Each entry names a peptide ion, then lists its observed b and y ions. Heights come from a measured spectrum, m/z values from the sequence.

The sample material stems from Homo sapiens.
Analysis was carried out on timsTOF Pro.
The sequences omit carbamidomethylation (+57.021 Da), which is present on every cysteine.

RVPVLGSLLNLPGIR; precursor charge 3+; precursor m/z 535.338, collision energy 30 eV
311.705 23 b6^2+
345.224 34 y3
353.230 7 b3
411.763 28 b8^2+
442.277 79 y4
452.298 29 b4
555.361 36 y5
565.382 15 b5
581.869 23 b11^2+
622.404 29 b6
669.404 100 y6
709.436 72 b7
782.488 34 y7
822.520 46 b8
895.572 23 y8
935.604 28 b9
1039.626 8 y10
1049.647 26 b10

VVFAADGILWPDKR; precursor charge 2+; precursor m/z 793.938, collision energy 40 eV
303.214 58 y2
346.213 97 b3
417.250 77 b4
418.241 25 y3
488.287 23 b5
515.294 100 y4
603.314 12 b6
660.335 42 b7
701.373 69 y5
773.419 27 b8
814.457 66 y6
886.503 13 b9
927.541 21 y7
984.562 57 y8
1072.583 9 b10
1099.589 33 y9
1170.627 20 y10
1241.664 31 y11
1388.732 30 y12

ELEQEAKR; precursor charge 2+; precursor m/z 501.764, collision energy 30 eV
303.214 48 y2
372.177 48 b3
374.251 100 y3
503.294 24 y4
629.278 35 b5
631.352 54 y5
760.395 86 y6
828.410 42 b7
873.479 38 y7

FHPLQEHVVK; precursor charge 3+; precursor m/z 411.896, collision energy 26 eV
241.658 38 y4^2+
246.181 61 y2
285.135 79 b2
382.187 8 b3
426.751 65 y7^2+
445.219 54 b7^2+
475.277 42 y8^2+
482.309 100 y4
495.271 33 b4
544.288 16 b9^2+
611.351 43 y5
623.330 52 b5
739.410 50 y6
752.373 23 b6
852.494 80 y7
889.432 27 b7
949.547 33 y8

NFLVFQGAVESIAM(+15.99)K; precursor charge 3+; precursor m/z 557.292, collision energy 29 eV
262.119 32 b2
294.148 100 y2
365.185 26 y3
375.203 32 b3
474.271 30 b4
478.269 24 y4
525.268 32 y10^2+
565.301 34 y5
621.340 12 b5
694.344 61 y6
778.413 26 y14^2+
793.412 67 y7
806.420 28 b7
877.457 12 b8
921.471 12 y9
1049.530 10 y10

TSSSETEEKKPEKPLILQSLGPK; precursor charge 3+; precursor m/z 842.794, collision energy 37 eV
244.166 82 y2
301.187 92 y3
414.271 30 y4
501.303 100 y5
533.337 27 y10^2+
593.241 57 b6
597.384 35 y11^2+
629.362 27 y6
710.432 82 y13^2+
722.284 51 b7
731.357 94 b13^2+
742.446 69 y7
774.480 56 y14^2+
838.527 13 y15^2+
855.530 67 y8
892.967 50 b16^2+
968.614 48 y9
1013.539 17 b18^2+
1018.094 65 y18^2+
1065.667 15 y10
1082.615 69 y19^2+
1113.597 50 b20^2+
1142.108 50 b21^2+
1169.647 58 y21^2+
1461.707 43 b13

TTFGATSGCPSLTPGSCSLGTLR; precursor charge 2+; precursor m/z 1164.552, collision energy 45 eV
350.171 34 b3
389.251 70 y3
407.193 48 b4
446.272 76 y4
478.230 58 b5
559.356 86 y5
579.277 73 b6
646.388 47 y6
666.309 52 b7
723.331 8 b8
806.419 52 y7
883.361 88 b9
893.451 24 y8
950.472 27 y9
1047.525 100 y10
1067.446 54 b11
1148.573 36 y11
1180.530 26 b12
1261.657 30 y12
1281.578 58 b13
1348.689 8 y13
1378.631 47 b14
1445.742 36 y14

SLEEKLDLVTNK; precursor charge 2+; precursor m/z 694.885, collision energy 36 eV
261.156 53 y2
330.166 67 b3
362.203 68 y3
459.209 53 b4
461.272 90 y4
574.356 97 y5
587.304 73 b5
689.383 100 y6
700.388 42 b6
802.467 39 y7
815.415 45 b7
928.499 91 b8
930.562 17 y8
1027.567 57 b9
1059.604 56 y9
1128.615 44 b10
1188.647 9 y10

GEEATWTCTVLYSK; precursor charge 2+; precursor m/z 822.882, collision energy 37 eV
234.145 55 y2
316.114 45 b3
387.151 40 b4
397.208 100 y3
488.199 37 b5
510.292 62 y4
609.361 40 y5
710.408 42 y6
870.439 56 y7
971.487 11 y8
1157.566 48 y9
1258.614 46 y10

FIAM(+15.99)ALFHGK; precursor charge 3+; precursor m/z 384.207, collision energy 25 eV
204.134 52 y2
332.197 46 b3
341.193 100 y3
410.213 45 y7^2+
445.731 40 y8^2+
479.232 28 b4
488.262 98 y4
601.346 59 y5
672.383 92 y6
819.418 69 y7
890.455 73 y8

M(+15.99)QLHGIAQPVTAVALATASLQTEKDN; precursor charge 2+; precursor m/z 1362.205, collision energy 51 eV
376.183 48 y3
526.244 17 b4
583.266 19 b5
606.273 33 y5
696.350 18 b6
734.332 9 y6
767.387 30 b7
895.445 7 b8
934.448 35 y8
1091.567 32 b10
1177.570 28 y11
1361.691 30 y13
1362.720 100 b13